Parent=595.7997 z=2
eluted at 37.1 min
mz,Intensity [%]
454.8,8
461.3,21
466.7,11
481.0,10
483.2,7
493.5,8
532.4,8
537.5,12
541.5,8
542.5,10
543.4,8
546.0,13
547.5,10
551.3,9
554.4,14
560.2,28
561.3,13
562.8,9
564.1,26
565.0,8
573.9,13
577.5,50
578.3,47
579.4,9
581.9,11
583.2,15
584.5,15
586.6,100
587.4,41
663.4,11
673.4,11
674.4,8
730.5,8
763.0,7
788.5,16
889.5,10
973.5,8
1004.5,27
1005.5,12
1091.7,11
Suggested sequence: VSDTDLVN(+0.98)GAAK
How sure: 90%
PTMs: deamidation on N8
Molecular formula: C49H83N13O21
Calculated monoisotopic mass: 1189.5826 Da
Precursor error: +1.8 ppm
Cleavages seen: 7 of 11
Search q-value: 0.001
From protein: S41 family peptidase (KRM00_000827, A0A9P4D9Y7)
Location: 67-78
Protein's organism: Clostridioides difficile
Order taken from the database: V1-S2, N8-A10, A11-K12
Annotation:
  461.3 y5
  560.2 y6
  561.3 y6 13C
  586.6 precursor-H2O 2+
  673.4 y7
  730.5 b7
  788.5 y8
  889.5 y9
  973.5 b10
  1004.5 y10
  1005.5 y10 13C

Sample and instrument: Sample organism: Clostridioides difficile 050-P50-2011. Conditions of this sample: material: cells (cytoplasmic proteome); genotype: wild type; treatment: low iron; dose: 0.2 µM iron; time: exponential growth phase; medium: Clostridium difficile minimal medium (CDMM). The protease here was trypsin. The spectra come from LTQ Orbitrap Elite, and fragmentation was by CID. Fragment tolerance: 0.5 m/z.